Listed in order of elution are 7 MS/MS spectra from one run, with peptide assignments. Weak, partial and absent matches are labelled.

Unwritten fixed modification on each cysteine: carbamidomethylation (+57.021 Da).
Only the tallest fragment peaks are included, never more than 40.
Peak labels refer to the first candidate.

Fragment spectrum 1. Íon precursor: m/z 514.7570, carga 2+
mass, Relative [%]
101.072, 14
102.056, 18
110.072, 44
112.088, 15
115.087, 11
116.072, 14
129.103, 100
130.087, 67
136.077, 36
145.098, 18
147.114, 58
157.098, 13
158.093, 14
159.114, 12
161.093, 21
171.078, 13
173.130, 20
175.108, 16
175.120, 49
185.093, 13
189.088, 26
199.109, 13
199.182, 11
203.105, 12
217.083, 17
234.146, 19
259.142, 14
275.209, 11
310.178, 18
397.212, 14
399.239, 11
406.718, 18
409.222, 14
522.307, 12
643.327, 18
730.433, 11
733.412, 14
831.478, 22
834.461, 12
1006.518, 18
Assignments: immonium E (102.056) | y1-H2O (129.103) | y1-NH3 (130.087) | immonium Y (136.077) | y1 (147.114) | a2 (161.093) | b2-H2O (171.078) | b2 (189.088) | y2 (234.146) | y3 (397.212)
Assignment: TSEEALYSK with an M+1 precursor
Chance of being right: 98%
Molecular formula: C44H70N10O18
Order not fixed by the main ion series: T1-S2, E3-L6

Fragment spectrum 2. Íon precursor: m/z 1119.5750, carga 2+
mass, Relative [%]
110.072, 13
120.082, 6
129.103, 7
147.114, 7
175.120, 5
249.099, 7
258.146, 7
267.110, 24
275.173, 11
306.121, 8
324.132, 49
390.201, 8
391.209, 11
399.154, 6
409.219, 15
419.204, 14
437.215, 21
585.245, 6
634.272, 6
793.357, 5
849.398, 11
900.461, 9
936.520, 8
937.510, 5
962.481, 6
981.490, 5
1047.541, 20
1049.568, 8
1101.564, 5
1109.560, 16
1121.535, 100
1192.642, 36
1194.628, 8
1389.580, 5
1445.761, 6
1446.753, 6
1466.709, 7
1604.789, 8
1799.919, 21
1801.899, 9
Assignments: immonium H (110.072) | y1-H2O (129.103) | y1 (147.114) | b2-H2O (249.099) | y2-NH3 (258.146) | b2 (267.110) | y2 (275.173) | b3-H2O (306.121) | b3 (324.132) | y3 (390.201) | a4 (409.219) | b4-H2O (419.204) | b4 (437.215) | y5 (634.272) | y7 (849.398) | y15++ (900.461) | y8 (962.481) | b17++ (981.490) | prec-H2O++ (1109.560) | y15 (1799.919)
Assignment: EHGIPVHYLEVLSKDEDQK with an M+2 precursor
Chance of being right: 99%
Molecular formula: C99H154N26O33
Order not fixed by the main ion series: E1-H2, P5-V11, S13-K14, D15-E16

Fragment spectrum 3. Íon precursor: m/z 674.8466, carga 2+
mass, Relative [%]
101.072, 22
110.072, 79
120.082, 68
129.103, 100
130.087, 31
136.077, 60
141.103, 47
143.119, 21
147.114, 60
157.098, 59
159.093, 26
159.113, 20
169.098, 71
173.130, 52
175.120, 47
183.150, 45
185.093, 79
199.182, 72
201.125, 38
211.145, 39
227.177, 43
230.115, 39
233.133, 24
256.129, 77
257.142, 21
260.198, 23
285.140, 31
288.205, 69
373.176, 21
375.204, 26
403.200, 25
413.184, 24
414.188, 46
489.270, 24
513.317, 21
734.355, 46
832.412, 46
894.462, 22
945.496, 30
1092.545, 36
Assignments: immonium Q (101.072) | immonium F (120.082) | y1-H2O (129.103) | y1-NH3 (130.087) | y1 (147.114) | a2 (157.098) | b2 (185.093) | b3 (256.129) | y3-NH3 (373.176) | a4 (375.204) | b4 (403.200) | y4 (489.270) | y7 (832.412) | y8 (945.496)
Assignment: SPAFILDDVQDK with an M+1 precursor
Chance of being right: 99%
Molecular formula: C60H94N14O21
Order not fixed by the main ion series: S1-P2, L6-D8, V9-D11

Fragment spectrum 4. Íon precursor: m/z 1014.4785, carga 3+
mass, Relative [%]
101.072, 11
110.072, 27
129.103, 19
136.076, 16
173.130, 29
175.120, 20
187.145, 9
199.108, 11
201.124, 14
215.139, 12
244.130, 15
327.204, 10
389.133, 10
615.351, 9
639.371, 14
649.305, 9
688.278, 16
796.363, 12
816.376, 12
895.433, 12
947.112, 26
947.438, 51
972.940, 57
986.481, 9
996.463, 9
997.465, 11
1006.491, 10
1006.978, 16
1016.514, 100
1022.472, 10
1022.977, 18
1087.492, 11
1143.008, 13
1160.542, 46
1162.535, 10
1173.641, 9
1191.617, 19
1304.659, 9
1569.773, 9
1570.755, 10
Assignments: immonium Q (101.072) | immonium H (110.072) | immonium Y (136.076) | a2 (173.130) | y1 (175.120) | b2 (201.124) | y11++ (649.305) | y24+++ (947.438) | y16++ (972.940) | b9 (997.465) | y17++ (1022.472) | y17++ isotope (1022.977) | y19-NH3++ (1143.008) | y10 (1160.542)
Assignment: TVPTGPWQ[+0.9840]EVPCVQYHPDLNGETQMR with an M+1 precursor
Chance of being right: 35%
Alternative assignments: TVPTGPWQEVPCVQYHPDLNGETQMR with an M+2 precursor - 25%; none of these - 40%
Deamidation and a 13C precursor both add about 1 Da.

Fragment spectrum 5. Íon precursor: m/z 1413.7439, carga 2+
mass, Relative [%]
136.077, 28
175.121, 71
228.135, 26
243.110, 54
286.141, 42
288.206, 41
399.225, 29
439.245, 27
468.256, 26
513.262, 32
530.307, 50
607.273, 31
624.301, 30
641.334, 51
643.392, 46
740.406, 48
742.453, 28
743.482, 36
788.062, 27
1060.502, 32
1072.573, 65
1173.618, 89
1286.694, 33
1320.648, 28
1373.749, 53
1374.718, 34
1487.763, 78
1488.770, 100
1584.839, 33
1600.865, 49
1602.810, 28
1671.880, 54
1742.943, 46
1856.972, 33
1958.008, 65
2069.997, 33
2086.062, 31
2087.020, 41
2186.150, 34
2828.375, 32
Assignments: y1 (175.121) | int LN (228.135) | int NQ (243.110) | b3 (286.141) | y2 (288.206) | b4 (399.225) | b5 (513.262) | y4 (530.307) | b6-NH3 (624.301) | b6 (641.334) | y5 (643.392) | b7 (740.406) | y6 (742.453) | y9 (1072.573) | y10 (1173.618) | y11 (1286.694) | y12 (1373.749) | y13 (1487.763) | y13 isotope (1488.770) | y14 (1600.865) | y15 (1671.880) | y16 (1742.943) | y17 (1856.972) | y18 (1958.008) | y19 (2086.062)
Assignment: DGLLNQVQTNAAINSITSNEVLNQIR with an M+1 precursor
Chance of being right: 75%
Alternative assignments: DGLLNQVQ[+0.9840]TNAAINSITSNEVLNQIR - 20%
Deamidation and a 13C precursor both add about 1 Da.

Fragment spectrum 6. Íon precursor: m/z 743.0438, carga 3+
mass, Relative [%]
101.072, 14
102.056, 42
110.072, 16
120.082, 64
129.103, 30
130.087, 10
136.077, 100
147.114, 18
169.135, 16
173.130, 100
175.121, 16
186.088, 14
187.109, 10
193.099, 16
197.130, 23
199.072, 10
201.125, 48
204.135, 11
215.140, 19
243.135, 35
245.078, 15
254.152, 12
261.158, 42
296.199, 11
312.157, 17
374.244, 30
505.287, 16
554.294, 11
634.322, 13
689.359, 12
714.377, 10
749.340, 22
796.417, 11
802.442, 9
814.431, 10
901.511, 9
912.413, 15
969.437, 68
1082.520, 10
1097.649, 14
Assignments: immonium Q (101.072) | immonium E (102.056) | y1-H2O (129.103) | y1-NH3 (130.087) | immonium Y (136.077) | y1 (147.114) | a2 (173.130) | int GQ (186.088) | y2-NH3 (187.109) | b2 (201.125) | y2 (204.135) | int LE-CO (215.140) | int LE (243.135) | int DE (245.078) | y3 (261.158) | y4 (374.244) | y5 (505.287) | b6-H2O (554.294) | y6 (634.322) | y7 (749.340) | b8-H2O (796.417) | b8 (814.431) | y8 (912.413) | y9 (969.437) | y10 (1082.520)
Assignment: SIGQSVLEIESIGYDEMLGGK with an M+2 precursor
Chance of being right: 99%
Molecular formula: C96H157N23O35S
Order not fixed by the main ion series: S1-I2, G3-E8, I9-S11

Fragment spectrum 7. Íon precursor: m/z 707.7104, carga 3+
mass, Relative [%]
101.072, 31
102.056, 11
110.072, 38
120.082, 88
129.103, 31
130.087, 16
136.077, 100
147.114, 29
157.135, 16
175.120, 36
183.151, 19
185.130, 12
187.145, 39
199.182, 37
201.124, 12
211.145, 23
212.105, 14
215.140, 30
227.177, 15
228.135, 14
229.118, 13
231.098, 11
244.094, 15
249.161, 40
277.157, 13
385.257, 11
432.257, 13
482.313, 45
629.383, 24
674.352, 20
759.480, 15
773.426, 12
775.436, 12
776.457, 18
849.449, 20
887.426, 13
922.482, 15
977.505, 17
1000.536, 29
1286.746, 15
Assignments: immonium E (102.056) | immonium H (110.072) | immonium F (120.082) | immonium Y (136.077) | y1 (175.120) | a2 (249.161) | b2 (277.157) | y4 (432.257) | y7 (759.480) | y17++ (922.482) | y12 (1286.746)
Assignment: YLASDFHGEDILTLLSGIR with an M+1 precursor
Chance of being right: 65%
Alternative assignments: none of these - 35%

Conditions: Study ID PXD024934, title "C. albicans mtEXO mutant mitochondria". Species sampled: Candida albicans. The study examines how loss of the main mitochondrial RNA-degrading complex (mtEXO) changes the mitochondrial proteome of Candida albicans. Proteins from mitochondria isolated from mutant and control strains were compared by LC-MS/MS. The digesting enzyme was trypsin. Instrument: LTQ Orbitrap Elite; fragmentation: HCD.